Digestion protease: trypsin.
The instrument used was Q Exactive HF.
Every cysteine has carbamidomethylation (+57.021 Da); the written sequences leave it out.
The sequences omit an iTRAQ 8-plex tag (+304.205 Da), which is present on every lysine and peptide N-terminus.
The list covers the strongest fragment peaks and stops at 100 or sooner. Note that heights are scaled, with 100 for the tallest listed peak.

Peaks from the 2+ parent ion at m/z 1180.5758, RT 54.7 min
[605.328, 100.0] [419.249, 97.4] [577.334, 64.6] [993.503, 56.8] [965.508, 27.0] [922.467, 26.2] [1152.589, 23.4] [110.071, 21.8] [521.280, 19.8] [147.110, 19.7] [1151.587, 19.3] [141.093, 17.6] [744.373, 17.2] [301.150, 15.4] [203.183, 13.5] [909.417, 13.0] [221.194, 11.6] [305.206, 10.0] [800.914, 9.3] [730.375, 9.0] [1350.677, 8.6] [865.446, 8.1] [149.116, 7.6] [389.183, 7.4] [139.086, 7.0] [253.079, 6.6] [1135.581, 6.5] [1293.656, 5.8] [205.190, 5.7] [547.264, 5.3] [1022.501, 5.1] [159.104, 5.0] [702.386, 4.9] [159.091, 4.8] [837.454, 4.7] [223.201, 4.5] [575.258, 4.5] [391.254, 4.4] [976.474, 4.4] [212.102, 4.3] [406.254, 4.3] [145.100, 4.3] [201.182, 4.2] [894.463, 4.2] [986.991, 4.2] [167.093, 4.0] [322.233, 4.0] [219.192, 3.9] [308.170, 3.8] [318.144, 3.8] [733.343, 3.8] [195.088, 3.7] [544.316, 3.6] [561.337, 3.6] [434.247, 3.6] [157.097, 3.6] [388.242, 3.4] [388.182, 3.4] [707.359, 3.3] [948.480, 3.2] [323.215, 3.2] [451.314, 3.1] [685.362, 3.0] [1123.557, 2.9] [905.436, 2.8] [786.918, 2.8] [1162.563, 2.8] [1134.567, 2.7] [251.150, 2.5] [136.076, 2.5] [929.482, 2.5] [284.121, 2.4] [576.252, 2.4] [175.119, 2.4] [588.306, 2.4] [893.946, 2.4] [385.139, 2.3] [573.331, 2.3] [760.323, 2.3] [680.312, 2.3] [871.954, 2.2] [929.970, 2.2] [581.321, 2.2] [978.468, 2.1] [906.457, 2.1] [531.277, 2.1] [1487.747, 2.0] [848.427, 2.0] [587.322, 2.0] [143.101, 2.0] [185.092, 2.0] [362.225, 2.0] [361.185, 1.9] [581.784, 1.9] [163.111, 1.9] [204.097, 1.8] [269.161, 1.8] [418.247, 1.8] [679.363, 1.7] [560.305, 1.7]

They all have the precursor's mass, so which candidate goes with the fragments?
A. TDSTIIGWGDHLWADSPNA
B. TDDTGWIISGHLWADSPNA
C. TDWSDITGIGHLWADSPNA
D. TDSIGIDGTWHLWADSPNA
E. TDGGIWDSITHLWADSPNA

Candidate C.

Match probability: 0.99
Ions assigned: immonium H at 110.071 | immonium W at 159.091 | y2 at 204.097 | y3-NH3 at 284.121 | y3 at 301.150 | y4 at 388.182 | b1 at 406.254 | b2 at 521.280 | y11-H2O++ at 581.784 | a3 at 679.363 | b3 at 707.359 | b11++ at 744.373 | y7 at 760.323 | b12++ at 800.914 | b13++ at 893.946 | b5 at 909.417 | b14++ at 929.482 | b15++ at 986.991 | b6 at 1022.501 | b7 at 1123.557 | b8-H2O at 1162.563 | b9 at 1293.656 | b10 at 1350.677 | b11 at 1487.747